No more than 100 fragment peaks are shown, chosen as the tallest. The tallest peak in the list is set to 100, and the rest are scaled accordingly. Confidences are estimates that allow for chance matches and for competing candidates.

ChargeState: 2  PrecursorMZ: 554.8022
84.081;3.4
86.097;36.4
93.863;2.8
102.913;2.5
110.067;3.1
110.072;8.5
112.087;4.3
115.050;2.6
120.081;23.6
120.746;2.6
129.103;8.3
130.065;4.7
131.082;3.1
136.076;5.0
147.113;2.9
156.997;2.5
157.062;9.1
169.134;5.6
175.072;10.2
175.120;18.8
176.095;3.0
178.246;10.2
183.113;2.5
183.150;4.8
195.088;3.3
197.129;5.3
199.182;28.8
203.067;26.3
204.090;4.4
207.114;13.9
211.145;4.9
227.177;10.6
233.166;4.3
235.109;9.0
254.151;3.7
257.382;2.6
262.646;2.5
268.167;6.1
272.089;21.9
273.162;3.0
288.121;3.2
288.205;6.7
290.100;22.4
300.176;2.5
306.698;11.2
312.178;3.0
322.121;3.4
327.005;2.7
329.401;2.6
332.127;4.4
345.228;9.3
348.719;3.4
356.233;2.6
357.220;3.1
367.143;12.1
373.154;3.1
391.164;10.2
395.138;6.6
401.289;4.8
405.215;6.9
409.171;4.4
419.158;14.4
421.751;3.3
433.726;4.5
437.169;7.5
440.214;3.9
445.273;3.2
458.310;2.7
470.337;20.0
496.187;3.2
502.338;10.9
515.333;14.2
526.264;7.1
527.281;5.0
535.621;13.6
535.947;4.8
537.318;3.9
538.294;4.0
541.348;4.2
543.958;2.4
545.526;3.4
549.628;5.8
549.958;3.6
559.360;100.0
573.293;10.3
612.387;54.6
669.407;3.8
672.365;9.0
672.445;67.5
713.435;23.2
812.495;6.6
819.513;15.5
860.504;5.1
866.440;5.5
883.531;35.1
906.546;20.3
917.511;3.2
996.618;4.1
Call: SDSFIGTLIR 50% / SDSFIGTLLR 50%
Mass alone cannot separate the I and L versions.
Measured neutral mass: 1107.590 Da
What each peak is (top candidate): 86.097 is L/I immonium, 112.087 is R-NH3 immonium, 120.081 is F immonium, 175.072 is a2, 175.120 is y1, 203.067 is b2, 207.114 is SF-CO internal, 235.109 is SF internal, 272.089 is b3-H2O, 288.205 is y2, 290.100 is b3, 401.289 is y3, 405.215 is SFIG internal, 409.171 is a4, 419.158 is b4-H2O, 437.169 is b4, 502.338 is y4, 541.348 is y5-H2O, 559.360 is y5, 672.445 is y6, 819.513 is y7, 906.546 is y8
Another precursor seems to contribute: LLADNIPLIK (2+), giving 147.113 is y1, 227.177 is b2, 470.337 is y4, 812.495 is y7, 883.531 is y8, 996.618 is y9

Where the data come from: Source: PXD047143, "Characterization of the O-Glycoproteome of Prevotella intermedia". organism=Prevotella intermedia ATCC 25611 = DSM 20706. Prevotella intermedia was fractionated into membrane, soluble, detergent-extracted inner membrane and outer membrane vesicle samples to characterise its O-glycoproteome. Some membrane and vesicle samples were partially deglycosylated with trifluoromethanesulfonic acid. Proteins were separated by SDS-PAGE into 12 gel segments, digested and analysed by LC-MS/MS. Conditions of this sample: strain: ATCC 25611. The proteins underwent trypsin digestion. Tandem mass spectra were obtained on Orbitrap Fusion Lumos.